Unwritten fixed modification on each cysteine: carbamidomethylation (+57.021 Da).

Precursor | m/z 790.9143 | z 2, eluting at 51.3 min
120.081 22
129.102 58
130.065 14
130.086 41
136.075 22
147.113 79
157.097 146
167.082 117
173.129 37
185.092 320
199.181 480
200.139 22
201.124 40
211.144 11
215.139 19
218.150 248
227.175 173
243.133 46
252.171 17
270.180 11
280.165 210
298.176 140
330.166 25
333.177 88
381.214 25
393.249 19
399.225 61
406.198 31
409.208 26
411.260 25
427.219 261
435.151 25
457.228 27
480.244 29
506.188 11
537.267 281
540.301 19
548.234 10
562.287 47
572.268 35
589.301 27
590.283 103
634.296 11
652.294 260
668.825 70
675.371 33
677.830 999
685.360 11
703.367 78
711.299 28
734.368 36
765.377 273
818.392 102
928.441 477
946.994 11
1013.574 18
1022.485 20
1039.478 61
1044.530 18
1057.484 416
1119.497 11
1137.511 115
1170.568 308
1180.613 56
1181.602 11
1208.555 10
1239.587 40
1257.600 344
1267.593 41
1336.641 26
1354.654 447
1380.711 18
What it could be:
#1 LLPSLEYLDGFDAK: 0.99
Modifications: none; Elemental formula: C74H113N15O23; Monoisotopic mass: 1579.8134 Da; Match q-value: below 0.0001; Protein's organism: Nezara viridula; Observed mass: 1579.814 Da; Order taken from the database: none
Peak labels:
677.83,y12^2+
199.18,a2
928.44,y8
1354.65,y12
1057.48,y9
1257.60,y11
185.09,internal PS
1170.57,y10
537.27,y5
765.38,y7
427.22,internal PSLE
652.29,y6
218.15,y2
280.17,internal LPS-H2O
227.18,b2
157.10,internal PS-CO
298.18,internal LPS
167.08,internal PS-H2O
590.28,internal PSLEY
333.18,y3
147.11,y1
703.37,internal PSLEYL
668.83,y12-H2O^2+
1039.48,y9-H2O
129.10,y1-H2O
243.13,internal LE
130.09,y1-NH3
1239.59,y11-H2O
201.12,y2-NH3
734.37,y13^2+
406.20,internal LEY
480.24,y4
1336.64,y12-H2O
411.26,b4
435.15,internal DGFD
330.17,internal SLE
120.08,imm. F
200.14,y2-H2O
136.08,imm. Y
215.14,internal LE-CO
393.25,b4-H2O
211.14,internal LP

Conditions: The sample under study is from Nezara viridula. Conditions of this sample: material: salivary glands; sex and stage: mature female; extract: soluble protein extract, trypsin digest. For digestion, trypsin was used. Data were collected on Q Exactive Plus.